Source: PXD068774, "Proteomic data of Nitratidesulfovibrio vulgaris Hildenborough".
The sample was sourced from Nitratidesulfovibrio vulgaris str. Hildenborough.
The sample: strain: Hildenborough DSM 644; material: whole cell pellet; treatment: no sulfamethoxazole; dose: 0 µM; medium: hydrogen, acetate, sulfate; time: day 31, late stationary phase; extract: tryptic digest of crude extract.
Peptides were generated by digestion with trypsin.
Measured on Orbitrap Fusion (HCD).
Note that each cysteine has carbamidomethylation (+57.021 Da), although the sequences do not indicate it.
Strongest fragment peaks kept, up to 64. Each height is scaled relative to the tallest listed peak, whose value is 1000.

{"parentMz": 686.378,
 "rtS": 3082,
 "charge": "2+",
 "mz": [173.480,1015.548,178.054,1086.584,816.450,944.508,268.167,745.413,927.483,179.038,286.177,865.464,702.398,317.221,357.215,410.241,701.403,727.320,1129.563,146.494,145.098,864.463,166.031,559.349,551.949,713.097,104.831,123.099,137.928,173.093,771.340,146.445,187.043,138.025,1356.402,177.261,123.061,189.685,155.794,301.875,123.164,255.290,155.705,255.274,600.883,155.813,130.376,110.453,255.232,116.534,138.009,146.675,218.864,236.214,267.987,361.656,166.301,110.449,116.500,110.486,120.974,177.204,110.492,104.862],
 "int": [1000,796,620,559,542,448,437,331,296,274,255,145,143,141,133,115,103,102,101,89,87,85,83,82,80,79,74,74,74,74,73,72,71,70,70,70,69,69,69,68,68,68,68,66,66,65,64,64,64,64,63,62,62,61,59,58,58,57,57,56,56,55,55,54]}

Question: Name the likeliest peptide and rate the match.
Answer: {"ATIAAQAGEIEGLK": "confident, 99%"}

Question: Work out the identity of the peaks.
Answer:
ion	m/z
y3	317.221
y5	559.349
y7	745.413
y8	816.450
y9	944.508
y10	1015.548
y11	1086.584
b2	173.093
b3	286.177
b4	357.215
y9-NH3	927.483
b3-H2O	268.167
b5-H2O	410.241
a2	145.098

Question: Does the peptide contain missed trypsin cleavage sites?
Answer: Missed sites: 0.

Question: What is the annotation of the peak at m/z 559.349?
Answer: m/z 559.349 is identified as y5, representing the last 5 residues (IEGLK), charge 1+.

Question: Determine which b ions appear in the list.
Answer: b2, b3 and b4.